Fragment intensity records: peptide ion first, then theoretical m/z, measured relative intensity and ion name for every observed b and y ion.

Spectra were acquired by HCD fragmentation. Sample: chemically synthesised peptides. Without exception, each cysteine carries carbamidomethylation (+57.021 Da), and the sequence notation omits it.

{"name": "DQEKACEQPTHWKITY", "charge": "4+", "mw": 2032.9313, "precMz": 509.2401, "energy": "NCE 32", "mass": [182.081, 244.093, 283.129, 349.187, 373.135, 396.213, 424.227, 474.751, 523.277, 524.308, 554.608, 587.306, 597.623, 651.828, 710.387, 731.843, 767.361, 847.446, 948.494, 1045.547], "abundance": [100.0, 32.7, 62.9, 5.6, 4.1, 6.6, 24.8, 9.4, 80.8, 17.6, 23.4, 7.9, 16.1, 11.7, 24.3, 13.9, 16.8, 14.6, 5.1, 5.6], "assignment": ["y1", "b2", "y2", "y8^3+", "b3", "y3", "y6^2+", "y7^2+", "y8^2+", "y4", "y13^3+", "y9^2+", "y14^3+", "y10^2+", "y5", "y11^2+", "y12^2+", "y6", "y7", "y8"]}

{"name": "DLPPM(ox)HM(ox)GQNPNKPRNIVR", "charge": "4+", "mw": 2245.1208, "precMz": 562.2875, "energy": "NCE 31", "mass": [175.119, 229.118, 365.224, 377.738, 441.785, 513.944, 547.333, 559.630, 604.355, 608.642, 640.993, 673.344, 696.895, 770.412, 795.364, 838.942], "abundance": [6.6, 10.5, 2.8, 1.8, 1.1, 2.8, 19.0, 3.0, 10.3, 4.5, 35.3, 100.0, 6.5, 2.3, 1.9, 3.5], "assignment": ["y1", "b2", "y9^3+", "y6^2+", "y7^2+", "y13^3+", "y9^2+", "y14^3+", "y10^2+", "y15^3+", "y16^3+", "y17^3+", "y12^2+", "y13^2+", "b14^2+", "y14^2+"]}

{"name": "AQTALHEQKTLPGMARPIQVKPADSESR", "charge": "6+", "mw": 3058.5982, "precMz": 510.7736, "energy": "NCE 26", "mass": [175.119, 200.103, 262.151, 297.130, 301.151, 381.175, 391.194, 407.891, 440.242, 445.222, 478.226, 494.757, 502.929, 504.267, 518.618, 526.608, 554.791, 558.786, 562.298, 581.305, 593.253, 611.333, 613.656, 615.328, 622.331, 651.351, 663.854, 664.290, 685.034, 691.374, 761.342, 789.409, 919.981, 920.492], "abundance": [1.3, 28.2, 10.6, 0.5, 2.1, 17.9, 1.4, 1.3, 1.4, 2.5, 7.0, 2.2, 2.1, 2.2, 4.7, 1.3, 3.6, 2.3, 5.6, 25.7, 4.5, 4.1, 100.0, 2.2, 0.9, 5.8, 1.8, 3.8, 2.5, 3.7, 20.0, 1.5, 1.6, 1.7], "assignment": ["y1", "b2", "y2", "y5^2+", "b3", "y7^2+", "y3", "b11^3+", "b12^3+", "y8^2+", "y4", "y9^2+", "b14^3+", "b9^2+", "y14^3+", "b15^3+", "b10^2+", "y10^2+", "y15^3+", "y16^3+", "y5", "b11^2+", "y17^3+", "y11^2+", "b6", "y18^3+", "y12^2+", "y6", "y19^3+", "b19^3+", "y7", "b15^2+", "y17^2+", "y25^3+"]}

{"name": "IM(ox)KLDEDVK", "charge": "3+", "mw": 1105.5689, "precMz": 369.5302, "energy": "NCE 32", "mass": [147.113, 195.114, 246.181, 261.127, 359.685, 361.208, 389.222, 423.732, 490.251, 497.250, 605.278, 617.333, 718.362, 846.457], "abundance": [100.0, 5.7, 98.3, 7.6, 1.1, 8.3, 12.6, 5.3, 13.4, 6.4, 23.6, 1.6, 36.2, 4.8], "assignment": ["y1", "b3^2+", "y2", "b2", "y6^2+", "y3", "b3", "y7^2+", "y4", "y8^2+", "y5", "b5", "y6", "y7"]}